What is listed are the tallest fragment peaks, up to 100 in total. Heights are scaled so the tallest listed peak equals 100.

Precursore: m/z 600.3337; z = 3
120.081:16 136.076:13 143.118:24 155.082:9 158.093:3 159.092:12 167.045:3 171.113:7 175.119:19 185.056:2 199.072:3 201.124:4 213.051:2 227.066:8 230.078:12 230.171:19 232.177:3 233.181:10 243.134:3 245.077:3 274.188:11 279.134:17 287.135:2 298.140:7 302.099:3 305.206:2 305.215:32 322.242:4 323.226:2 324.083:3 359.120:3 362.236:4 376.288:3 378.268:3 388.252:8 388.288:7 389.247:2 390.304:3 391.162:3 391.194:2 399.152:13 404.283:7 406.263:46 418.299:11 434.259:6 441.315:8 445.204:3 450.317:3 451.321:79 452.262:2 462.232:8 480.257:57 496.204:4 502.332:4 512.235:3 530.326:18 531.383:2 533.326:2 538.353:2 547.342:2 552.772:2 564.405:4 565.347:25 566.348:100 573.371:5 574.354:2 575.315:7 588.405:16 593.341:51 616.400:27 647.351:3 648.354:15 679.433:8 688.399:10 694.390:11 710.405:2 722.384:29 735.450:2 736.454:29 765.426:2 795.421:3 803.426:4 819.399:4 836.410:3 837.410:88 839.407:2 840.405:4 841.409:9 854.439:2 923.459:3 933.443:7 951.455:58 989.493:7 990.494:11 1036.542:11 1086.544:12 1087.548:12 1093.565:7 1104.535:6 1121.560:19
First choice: [+304.2071]-TPLPPGEDIIASER - good
Mods: a TMTpro tag on the N-terminus; Theoretical neutral mass: 1797.9797 Da; Precursor error: -0.2 ppm; Intensity explained: 18%; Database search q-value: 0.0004; Protein match: Trafficking protein particle complex subunit 11 (Trappc11, D3ZHI8); Neutral mass: 1797.979 Da
Peak identities: 158.093 [y1-NH3], 175.119 [y1], 287.135 [y2-NH3], 305.215 [tag ion], 378.268 [a1], 391.194 [y3], 406.263 [b1], 445.204 [y4-NH3], 462.232 [y4], 575.315 [y5], 588.405 [a3], 616.400 [b3], 688.399 [y6], 803.426 [y7], 989.493 [y9], 1086.544 [y10], 1087.548 [y10 M+1]

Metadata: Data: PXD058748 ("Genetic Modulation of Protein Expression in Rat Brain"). Sample organism: Rattus norvegicus. Recorded for this sample: material: whole brain. Proteins were digested with trypsin. Mass spectrometer Orbitrap Fusion, fragmentation HCD.